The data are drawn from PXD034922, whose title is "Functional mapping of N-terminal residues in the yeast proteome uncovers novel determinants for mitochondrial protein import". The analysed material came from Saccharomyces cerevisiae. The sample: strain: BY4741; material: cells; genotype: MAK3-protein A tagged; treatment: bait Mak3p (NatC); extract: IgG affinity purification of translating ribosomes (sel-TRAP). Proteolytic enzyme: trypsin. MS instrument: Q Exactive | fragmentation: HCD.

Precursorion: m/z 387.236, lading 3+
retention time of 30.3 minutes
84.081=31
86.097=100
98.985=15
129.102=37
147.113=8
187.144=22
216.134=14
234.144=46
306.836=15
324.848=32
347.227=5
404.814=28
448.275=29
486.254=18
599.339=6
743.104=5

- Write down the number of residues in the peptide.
  A total of 10 residues.

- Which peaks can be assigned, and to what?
  147.113 is y1; 234.144 is y2; 347.227 is y3; 448.275 is y4; 486.254 is b4; 599.339 is b5; 129.102 is y1-H2O; 216.134 is y2-H2O; 84.081 is immonium K-NH3; 86.097 is immonium L/I

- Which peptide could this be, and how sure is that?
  {"LKEDILTISK": 0.99}

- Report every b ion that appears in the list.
  b4 and b5.

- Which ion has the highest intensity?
  What appears at m/z 86.097 is immonium L/I, namely the immonium ion of leucine or isoleucine.

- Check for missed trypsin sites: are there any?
  n = 1; after K2.